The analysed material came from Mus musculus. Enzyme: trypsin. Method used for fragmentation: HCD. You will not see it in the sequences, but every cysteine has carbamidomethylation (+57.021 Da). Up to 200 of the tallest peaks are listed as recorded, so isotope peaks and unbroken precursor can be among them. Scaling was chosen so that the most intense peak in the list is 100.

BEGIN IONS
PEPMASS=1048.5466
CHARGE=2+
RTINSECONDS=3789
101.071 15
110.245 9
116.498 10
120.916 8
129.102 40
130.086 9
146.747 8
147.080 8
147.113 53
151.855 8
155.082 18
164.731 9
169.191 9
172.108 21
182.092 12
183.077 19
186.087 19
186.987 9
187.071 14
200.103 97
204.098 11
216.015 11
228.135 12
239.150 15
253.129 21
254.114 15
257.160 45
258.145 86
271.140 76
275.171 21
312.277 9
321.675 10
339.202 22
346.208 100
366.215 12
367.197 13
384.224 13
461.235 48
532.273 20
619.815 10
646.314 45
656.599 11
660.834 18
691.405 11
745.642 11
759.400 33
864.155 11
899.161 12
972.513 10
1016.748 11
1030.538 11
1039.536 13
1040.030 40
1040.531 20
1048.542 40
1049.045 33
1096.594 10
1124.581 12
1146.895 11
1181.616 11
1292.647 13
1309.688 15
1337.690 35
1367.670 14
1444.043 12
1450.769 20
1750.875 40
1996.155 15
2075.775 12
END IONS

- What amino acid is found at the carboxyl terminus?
  Lysine [K].

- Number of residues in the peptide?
  Number of residues: 20.

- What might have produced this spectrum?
  QAALAGNDRNINVLNADAQK
Conf.: confident, 99%
Close rivals: nothing close

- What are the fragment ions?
  101.071: a(1)+; 129.102: y(1)-H2O+; 130.086: y(1)-NH3+; 147.113: y(1)+; 172.108: a(2)+; 182.092: b(2)-H2O+; 183.077: b(2)-NH3+; 186.087: internal NA; 187.071: internal AD; 200.103: b(2)+; 228.135: internal NI; 253.129: b(3)-H2O+; 254.114: b(3)-NH3+; 257.160: y(2)-H2O+; 258.145: y(2)-NH3+; 271.140: b(3)+; 275.171: y(2)+; 346.208: y(3)+; 366.215: b(4)-H2O+; 367.197: b(4)-NH3+; 384.224: b(4)+; 461.235: y(4)+; 532.273: y(5)+; 619.815: b(12)++; 646.314: y(6)+; 660.834: b(13)-NH3++; 759.400: y(7)+; 972.513: y(9)+; 1039.536: precursor-H2O++; 1040.030: precursor-NH3++; 1040.531: precursor-NH3++ M+1; 1048.542: precursor++; 1049.045: precursor++ M+1; 1124.581: b(11)+; 1181.616: y(11)-H2O+; 1309.688: a(13)+; 1337.690: b(13)+; 1450.769: b(14)+; 1750.875: b(17)+

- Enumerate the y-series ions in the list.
  y1, y2, y3, y4, y5, y6, y7 and y9.

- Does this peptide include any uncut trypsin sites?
  Yes; the enzyme missed 1, after R9.

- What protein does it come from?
  Golgi membrane protein 1 (Golm1, Q91XA2), residues 346 to 365.

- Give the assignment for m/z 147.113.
  Identity of m/z 147.113: y(1)+ - the last residue (K), charge 1+.